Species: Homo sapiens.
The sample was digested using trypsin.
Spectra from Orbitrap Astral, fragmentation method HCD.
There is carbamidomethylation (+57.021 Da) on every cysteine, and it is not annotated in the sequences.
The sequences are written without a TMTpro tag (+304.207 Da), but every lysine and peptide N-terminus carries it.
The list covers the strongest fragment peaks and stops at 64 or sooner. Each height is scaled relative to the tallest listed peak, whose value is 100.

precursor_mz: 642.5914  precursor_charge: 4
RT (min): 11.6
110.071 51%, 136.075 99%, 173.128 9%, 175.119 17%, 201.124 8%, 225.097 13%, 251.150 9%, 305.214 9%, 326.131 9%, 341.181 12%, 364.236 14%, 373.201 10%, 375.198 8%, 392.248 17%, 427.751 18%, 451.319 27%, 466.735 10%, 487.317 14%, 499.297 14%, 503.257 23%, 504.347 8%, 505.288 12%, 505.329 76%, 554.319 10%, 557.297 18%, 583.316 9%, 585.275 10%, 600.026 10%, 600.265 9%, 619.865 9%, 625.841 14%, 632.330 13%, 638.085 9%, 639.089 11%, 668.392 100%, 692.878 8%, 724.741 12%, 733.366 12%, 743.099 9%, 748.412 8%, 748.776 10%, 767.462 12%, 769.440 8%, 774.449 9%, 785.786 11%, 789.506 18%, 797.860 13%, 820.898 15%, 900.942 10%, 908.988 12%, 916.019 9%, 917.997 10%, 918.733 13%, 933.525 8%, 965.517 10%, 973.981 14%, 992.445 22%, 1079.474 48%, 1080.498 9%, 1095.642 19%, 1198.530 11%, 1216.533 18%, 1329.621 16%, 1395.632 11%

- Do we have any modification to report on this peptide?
  No, none to report.

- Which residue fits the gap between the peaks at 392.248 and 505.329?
  With a residue mass of 113.084, leucine or isoleucine (L/I) matches the gap of 113.081.

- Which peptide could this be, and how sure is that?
  SLYVSATVILHSGSDMVQAER
Confidence: high

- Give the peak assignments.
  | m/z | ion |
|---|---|
| 175.119 | y1 |
| 375.198 | y3 |
| 503.257 | y4 |
| 733.366 | y6 |
| 992.445 | y9 |
| 1079.474 | y10 |
| 1216.533 | y11 |
| 1329.621 | y12 |
| 900.942 | y17++ |
| 392.248 | b1 |
| 505.329 | b2 |
| 668.392 | b3 |
| 767.462 | b4 |
| 917.997 | b15++ |
| 1198.530 | y11-H2O |
| 487.317 | b2-H2O |
| 908.988 | b15-H2O++ |
| 638.085 | precursor-H2O++++ |
| 173.128 | int TV-CO |
| 201.124 | int TV |
| 225.097 | int HS |
| 251.150 | int LH |
| 364.236 | int ILH |
| 110.071 | imm H |
| 136.075 | imm Y |
| 305.214 | cleaved tag |